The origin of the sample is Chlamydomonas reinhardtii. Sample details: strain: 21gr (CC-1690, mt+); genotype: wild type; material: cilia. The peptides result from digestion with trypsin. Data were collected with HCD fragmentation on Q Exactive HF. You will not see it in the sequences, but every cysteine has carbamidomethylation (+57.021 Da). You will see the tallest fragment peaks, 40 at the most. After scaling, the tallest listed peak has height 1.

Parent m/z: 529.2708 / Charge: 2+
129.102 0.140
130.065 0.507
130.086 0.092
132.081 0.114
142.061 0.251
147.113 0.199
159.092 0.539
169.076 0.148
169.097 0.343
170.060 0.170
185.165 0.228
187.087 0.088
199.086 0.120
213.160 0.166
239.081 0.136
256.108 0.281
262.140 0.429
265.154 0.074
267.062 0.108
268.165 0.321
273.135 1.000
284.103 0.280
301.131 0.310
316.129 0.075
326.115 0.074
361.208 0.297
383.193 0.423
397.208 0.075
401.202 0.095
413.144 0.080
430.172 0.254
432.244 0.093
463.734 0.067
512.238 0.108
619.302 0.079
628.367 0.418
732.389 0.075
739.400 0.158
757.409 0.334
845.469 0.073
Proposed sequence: NWEVPAVDK
Reliability: 99%
Runners-up: n/a
Modifications: none
Chemical formula: C48H72N12O15
Monoisotopic mass: 1056.5240 Da
Precursor error: +2.9 ppm
Protein match: Protein Flattop homolog (CFAP126, A8IVJ1)
Protein positions: 21-29
Observed mass: 1056.527 Da
Stretches of unproven order: N1-W2
Peak assignments: a2 (273.14), imm W (159.09), y2 (262.14), int PAVD (383.19), y6 (628.37), int PA (169.10), y7 (757.41), int VPA (268.17), b2 (301.13), y3 (361.21), b2-NH3 (284.10), b3 (430.17), y1 (147.11), y7-H2O (739.40), y1-H2O (129.10), y4 (432.24), y1-NH3 (130.09), b3-NH3 (413.14), int EVPA (397.21), int WE (316.13), y5^2 (265.15), y8-NH3^2 (463.73)